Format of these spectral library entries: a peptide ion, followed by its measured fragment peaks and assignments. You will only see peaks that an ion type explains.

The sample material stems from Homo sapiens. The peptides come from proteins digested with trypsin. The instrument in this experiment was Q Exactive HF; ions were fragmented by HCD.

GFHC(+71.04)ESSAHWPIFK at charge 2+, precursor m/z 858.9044
1375.647 / 35% = y11
1213.488 / 31% = b10
1201.603 / 18% = y10
1185.490 / 18% = a10
1072.559 / 14% = y9
1027.405 / 34% = b9
1009.392 / 15% = b9-H2O
890.340 / 16% = b8
872.334 / 32% = b8-H2O
756.857 / 31% = y12²⁺
712.312 / 11% = b12²⁺
690.400 / 27% = y5
655.772 / 16% = b11²⁺
645.243 / 10% = b5
607.245 / 16% = b10²⁺
516.203 / 14% = b4
514.208 / 16% = b9²⁺
504.320 / 100% = y4
488.208 / 12% = a4
358.214 / 12% = internal-PIF
342.158 / 49% = b3
324.146 / 40% = b3-H2O
294.182 / 49% = y2
211.144 / 19% = internal-PI
183.150 / 15% = internal-PI-CO
159.091 / 15% = imm(W)
147.113 / 15% = y1
129.102 / 27% = y1-H2O
120.081 / 16% = imm(F)
P(correct): 0.90

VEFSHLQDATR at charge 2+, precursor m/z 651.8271
1074.535 / 48% = y9
956.441 / 14% = b8
927.466 / 61% = y8
840.433 / 58% = y7
713.363 / 13% = b6
703.373 / 100% = y6
642.817 / 12% = prec-H2O²⁺
602.291 / 30% = y10²⁺
600.278 / 18% = b5
593.286 / 29% = y10-H2O²⁺
590.290 / 67% = y5
582.267 / 10% = b5-H2O
573.265 / 10% = y5-NH3
572.281 / 26% = y5-H2O
537.771 / 58% = y9²⁺
464.237 / 36% = y8²⁺
462.232 / 21% = y4
420.720 / 60% = y7²⁺
376.187 / 11% = b3
372.167 / 10% = internal-FSH
347.206 / 42% = y3
229.119 / 73% = b2
225.098 / 11% = internal-SH
201.124 / 53% = a2
175.119 / 28% = y1
120.081 / 64% = imm(F)
110.072 / 40% = imm(H)
102.055 / 14% = imm(E)
P(correct): 0.99